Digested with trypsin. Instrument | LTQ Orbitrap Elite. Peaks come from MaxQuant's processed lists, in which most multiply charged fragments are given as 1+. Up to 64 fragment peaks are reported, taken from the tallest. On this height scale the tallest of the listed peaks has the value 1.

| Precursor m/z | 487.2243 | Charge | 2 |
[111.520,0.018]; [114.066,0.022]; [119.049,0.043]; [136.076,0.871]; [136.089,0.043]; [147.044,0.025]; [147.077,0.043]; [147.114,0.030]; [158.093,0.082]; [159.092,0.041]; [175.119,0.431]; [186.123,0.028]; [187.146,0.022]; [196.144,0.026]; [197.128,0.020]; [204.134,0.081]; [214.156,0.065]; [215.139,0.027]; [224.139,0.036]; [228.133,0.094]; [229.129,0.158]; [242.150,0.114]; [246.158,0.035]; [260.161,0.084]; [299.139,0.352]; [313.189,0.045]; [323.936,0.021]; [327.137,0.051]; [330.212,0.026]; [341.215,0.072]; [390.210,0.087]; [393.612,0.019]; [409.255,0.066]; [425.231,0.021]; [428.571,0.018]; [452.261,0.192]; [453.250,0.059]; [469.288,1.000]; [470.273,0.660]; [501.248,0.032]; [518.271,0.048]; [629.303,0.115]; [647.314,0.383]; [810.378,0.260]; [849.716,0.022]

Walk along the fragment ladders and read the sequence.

The precursor has m/z 487.2243 and charge 2+, which gives a neutral mass of 972.434 Da.

Series: y; read from: C-terminus; start: water plus a proton (19.018):
y1 147.114: +128.096 = K
y2 204.134: +57.020 = G
y3 390.210: +186.076 = W
y4 518.271: +128.061 = Q
y5 647.314: +129.043 = E
y6 810.378: +163.064 = Y
From the end of the y ladder to the whole peptide (MH+): 163.06 = Y

The matched sequence, YYEQWGK, has a theoretical mass of 972.434 Da.

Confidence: 0.99
Peak annotations:
136.076: Imm-Y
147.114: y1
159.092: Imm-W
186.123: y2-H2O
204.134: y2
299.139: a2
327.137: b2
390.210: y3
501.248: y4-NH3
518.271: y4
629.303: y5-H2O
647.314: y5
810.378: y6